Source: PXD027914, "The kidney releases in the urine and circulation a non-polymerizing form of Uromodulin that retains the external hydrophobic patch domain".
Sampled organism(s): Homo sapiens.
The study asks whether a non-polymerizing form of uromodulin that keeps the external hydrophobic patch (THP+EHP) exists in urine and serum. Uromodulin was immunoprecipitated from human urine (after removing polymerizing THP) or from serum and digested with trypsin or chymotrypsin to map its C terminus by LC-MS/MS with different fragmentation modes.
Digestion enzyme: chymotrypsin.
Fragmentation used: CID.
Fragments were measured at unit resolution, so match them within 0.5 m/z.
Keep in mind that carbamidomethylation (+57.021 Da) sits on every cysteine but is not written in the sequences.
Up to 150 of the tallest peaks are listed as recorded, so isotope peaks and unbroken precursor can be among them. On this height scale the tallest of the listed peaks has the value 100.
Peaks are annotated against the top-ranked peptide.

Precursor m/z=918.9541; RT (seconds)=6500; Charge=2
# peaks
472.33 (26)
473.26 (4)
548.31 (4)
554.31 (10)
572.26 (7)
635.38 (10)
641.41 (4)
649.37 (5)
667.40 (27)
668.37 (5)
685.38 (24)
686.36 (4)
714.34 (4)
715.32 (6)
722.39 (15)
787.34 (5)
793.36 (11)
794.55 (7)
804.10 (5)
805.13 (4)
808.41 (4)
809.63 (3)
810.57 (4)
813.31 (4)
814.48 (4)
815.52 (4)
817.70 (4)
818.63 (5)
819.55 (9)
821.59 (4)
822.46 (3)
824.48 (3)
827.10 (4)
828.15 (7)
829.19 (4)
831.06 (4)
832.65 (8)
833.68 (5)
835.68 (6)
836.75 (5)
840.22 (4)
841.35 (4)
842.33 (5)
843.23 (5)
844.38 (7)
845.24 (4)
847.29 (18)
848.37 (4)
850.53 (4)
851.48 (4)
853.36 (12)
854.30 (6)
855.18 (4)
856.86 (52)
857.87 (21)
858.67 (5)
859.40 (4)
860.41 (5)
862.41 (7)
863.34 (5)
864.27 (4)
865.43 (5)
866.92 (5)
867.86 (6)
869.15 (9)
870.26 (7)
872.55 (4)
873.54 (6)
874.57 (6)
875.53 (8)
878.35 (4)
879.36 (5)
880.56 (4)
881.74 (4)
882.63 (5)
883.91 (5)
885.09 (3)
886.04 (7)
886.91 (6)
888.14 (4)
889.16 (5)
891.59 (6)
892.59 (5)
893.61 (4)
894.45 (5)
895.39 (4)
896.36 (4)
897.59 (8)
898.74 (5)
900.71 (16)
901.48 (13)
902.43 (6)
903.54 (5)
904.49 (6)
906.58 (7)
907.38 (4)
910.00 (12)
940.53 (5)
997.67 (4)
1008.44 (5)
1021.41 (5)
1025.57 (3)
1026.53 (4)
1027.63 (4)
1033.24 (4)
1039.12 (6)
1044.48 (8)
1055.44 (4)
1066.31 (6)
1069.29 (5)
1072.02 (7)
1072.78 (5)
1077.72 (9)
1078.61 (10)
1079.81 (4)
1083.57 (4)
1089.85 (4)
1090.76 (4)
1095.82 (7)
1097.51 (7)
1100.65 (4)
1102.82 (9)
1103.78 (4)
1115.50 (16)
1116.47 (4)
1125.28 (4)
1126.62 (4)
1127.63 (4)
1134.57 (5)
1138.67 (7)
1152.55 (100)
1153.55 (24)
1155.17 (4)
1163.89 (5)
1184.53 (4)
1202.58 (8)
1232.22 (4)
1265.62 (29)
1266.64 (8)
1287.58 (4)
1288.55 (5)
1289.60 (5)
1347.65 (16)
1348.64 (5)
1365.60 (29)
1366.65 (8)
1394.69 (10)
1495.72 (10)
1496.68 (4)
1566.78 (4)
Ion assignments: 472.33 [y_4]; 473.26 [y_4 iso1]; 554.31 [b_7-18]; 572.26 [b_7]; 635.38 [y_5]; 667.40 [b_8-18]; 668.37 [b_8-18 iso1]; 685.38 [b_8]; 686.36 [b_8 iso1]; 722.39 [y_6]; 793.36 [y_7]; 819.55 [y_15^2]; 853.36 [b_17^2]; 910.00 [precursor-18^2]; 940.53 [y_8]; 1026.53 [b_11-18]; 1044.48 [b_11]; 1097.51 [b_12-18]; 1115.50 [b_12]; 1116.47 [b_12 iso1]; 1134.57 [y_10-18]; 1152.55 [y_10]; 1153.55 [y_10 iso1]; 1184.53 [b_13-18]; 1202.58 [b_13]; 1265.62 [y_11]; 1266.64 [y_11 iso1]; 1347.65 [b_14-18]; 1348.64 [b_14-18 iso1]; 1365.60 [b_14]; 1366.65 [b_14 iso1]; 1394.69 [y_12]; 1495.72 [y_13]; 1496.68 [y_13 iso1]; 1566.78 [y_14]
Top candidate: GAAAATEIPDFASYPKDL [0.99]
Precursor error: -0.3 ppm | Intensity explained: 42% | Cleavages seen: 12 of 17 | Source protein: UDP-GlcNAc:betaGal beta-1,3-N-acetylglucosaminyltransferase 8 (B3GNT8, Q7Z7M8) | Position in protein: 98-115 | Observed mass: 1835.894 Da